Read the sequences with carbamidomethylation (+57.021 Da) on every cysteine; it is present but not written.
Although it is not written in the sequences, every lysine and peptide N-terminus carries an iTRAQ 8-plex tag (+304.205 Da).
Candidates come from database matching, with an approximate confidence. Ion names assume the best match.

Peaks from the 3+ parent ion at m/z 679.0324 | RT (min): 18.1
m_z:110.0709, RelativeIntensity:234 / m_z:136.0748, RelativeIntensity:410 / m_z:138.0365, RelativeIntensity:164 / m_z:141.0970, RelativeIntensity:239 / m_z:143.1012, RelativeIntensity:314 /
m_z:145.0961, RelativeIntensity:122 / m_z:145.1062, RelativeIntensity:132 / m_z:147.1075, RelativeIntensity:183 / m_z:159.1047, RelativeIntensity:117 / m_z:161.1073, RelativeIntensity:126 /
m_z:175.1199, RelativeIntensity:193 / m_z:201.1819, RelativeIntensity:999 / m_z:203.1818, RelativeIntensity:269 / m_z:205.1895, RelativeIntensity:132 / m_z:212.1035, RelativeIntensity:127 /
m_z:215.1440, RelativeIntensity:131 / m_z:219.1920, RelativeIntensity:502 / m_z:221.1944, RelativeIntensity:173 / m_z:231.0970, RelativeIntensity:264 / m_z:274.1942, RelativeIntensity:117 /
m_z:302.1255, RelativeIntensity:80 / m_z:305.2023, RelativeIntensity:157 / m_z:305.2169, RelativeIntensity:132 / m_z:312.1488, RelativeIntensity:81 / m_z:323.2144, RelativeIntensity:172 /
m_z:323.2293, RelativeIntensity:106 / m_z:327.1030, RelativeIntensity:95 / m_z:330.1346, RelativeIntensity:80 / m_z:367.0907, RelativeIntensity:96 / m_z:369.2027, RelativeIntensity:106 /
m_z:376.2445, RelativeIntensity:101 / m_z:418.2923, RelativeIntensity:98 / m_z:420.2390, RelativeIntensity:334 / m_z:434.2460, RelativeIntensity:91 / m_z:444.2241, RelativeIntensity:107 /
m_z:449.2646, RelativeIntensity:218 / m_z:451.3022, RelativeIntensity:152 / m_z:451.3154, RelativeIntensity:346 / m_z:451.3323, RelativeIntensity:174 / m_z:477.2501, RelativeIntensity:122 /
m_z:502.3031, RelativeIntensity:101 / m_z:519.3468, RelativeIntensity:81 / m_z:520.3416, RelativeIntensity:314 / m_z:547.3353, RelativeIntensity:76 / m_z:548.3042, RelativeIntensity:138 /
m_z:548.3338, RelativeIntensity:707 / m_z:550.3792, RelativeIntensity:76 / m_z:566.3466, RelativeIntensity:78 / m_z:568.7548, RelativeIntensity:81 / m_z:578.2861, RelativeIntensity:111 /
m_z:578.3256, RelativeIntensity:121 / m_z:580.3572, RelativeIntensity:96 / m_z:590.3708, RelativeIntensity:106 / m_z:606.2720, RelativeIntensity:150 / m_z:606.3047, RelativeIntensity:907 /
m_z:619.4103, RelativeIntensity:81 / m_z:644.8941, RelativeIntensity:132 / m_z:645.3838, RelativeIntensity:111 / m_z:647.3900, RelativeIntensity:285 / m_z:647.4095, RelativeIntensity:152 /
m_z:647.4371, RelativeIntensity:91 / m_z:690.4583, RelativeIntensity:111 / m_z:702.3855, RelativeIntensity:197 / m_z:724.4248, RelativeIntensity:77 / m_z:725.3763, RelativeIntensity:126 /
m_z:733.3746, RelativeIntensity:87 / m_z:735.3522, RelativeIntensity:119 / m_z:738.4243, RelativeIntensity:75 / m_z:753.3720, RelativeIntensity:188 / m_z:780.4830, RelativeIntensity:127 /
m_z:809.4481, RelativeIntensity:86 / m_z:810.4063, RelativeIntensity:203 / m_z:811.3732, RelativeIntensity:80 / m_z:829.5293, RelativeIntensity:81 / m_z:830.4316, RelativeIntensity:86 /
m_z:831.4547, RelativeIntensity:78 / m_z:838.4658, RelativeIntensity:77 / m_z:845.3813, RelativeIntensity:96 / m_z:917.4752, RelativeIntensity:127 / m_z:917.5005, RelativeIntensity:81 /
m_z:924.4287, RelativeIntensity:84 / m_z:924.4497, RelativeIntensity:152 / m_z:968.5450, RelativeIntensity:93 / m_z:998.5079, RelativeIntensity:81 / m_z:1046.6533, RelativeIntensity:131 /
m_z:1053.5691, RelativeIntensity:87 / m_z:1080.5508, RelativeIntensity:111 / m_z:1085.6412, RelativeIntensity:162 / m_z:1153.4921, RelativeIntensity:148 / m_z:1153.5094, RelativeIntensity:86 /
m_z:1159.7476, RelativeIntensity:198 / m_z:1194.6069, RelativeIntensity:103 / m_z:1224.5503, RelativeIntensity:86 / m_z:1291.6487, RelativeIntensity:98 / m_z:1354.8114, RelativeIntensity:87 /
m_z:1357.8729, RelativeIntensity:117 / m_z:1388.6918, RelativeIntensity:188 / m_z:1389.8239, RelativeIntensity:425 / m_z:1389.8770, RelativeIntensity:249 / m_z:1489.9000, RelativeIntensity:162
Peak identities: [(175.1199, "y1"), (274.1942, "y2"), (502.3031, "y4"), (702.3855, "y6"), (830.4316, "y7"), (917.4752, "y8"), (1080.5508, "y9"), (1291.6487, "y11"), (1388.6918, "y12"), (449.2646, "b2"), (548.3338, "b3"), (647.4095, "b4"), (520.3416, "a3"), (619.4103, "a4"), (136.0748, "imm. Y"), (305.2169, "whole tag")]
Proposed sequence: SGVVPPNYSQAEEVVR (prob. 99%)
Matched intensity: 19%; Bonds covered: 11 of 15; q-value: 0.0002; Order not shown by the fragments: S1-G2, P6-N7, A11-E12, E13-V14
Further peaks fit a co-eluting peptide: DGEFGNNDAVTEITVRPAAK [z=4] - b3 606.3047, b6 924.4497, b8 1153.5094, b9 1224.5503

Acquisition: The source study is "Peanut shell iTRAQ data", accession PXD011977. In terms of species, the sample is from Arachis hypogaea. Sample details: run type: fraction series; material: shell; extract: high-pH reversed-phase peptide fraction; itraq channels: mixed treatment conditions. Proteins were cut into peptides with trypsin. Instrument | TripleTOF 5600.